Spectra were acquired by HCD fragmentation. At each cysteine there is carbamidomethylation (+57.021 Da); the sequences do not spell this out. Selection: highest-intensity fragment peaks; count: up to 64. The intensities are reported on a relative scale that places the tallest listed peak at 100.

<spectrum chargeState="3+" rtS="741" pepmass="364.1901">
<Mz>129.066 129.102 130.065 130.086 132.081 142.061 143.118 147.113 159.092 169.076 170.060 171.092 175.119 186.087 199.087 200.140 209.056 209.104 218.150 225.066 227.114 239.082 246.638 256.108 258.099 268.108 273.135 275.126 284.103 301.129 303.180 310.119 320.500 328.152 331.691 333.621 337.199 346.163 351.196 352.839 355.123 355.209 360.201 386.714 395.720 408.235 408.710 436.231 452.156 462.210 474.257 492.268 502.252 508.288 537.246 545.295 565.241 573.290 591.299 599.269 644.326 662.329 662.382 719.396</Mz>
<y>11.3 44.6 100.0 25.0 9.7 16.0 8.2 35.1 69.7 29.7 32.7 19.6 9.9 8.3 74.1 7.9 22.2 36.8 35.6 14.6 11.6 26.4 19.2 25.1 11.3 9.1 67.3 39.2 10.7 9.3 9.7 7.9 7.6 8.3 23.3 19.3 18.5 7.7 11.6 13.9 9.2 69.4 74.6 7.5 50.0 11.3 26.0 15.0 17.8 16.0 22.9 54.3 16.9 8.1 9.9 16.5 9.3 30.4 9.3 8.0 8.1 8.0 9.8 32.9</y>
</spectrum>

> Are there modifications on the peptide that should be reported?
Nope.

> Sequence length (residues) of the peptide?
It has 10 residues.

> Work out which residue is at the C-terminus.
K (lysine).

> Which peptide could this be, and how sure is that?
- NWAGGLHHAK (confidence 99%)

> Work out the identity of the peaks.
147.11  y1
218.15  y2
355.21  y3
492.27  y4
246.64  y4(2+)
303.18  y5(2+)
331.69  y6(2+)
719.40  y7
360.20  y7(2+)
395.72  y8(2+)
301.13  b2
129.10  y1-H2O
130.09  y1-NH3
200.14  y2-H2O
337.20  y3-H2O
474.26  y4-H2O
284.10  b2-NH3
273.14  a2
186.09  int(AGG)
346.16  int(HHA)
159.09  immonium W

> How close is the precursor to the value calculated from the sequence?
The calculated m/z is 364.1895, so the error is +1.5 ppm.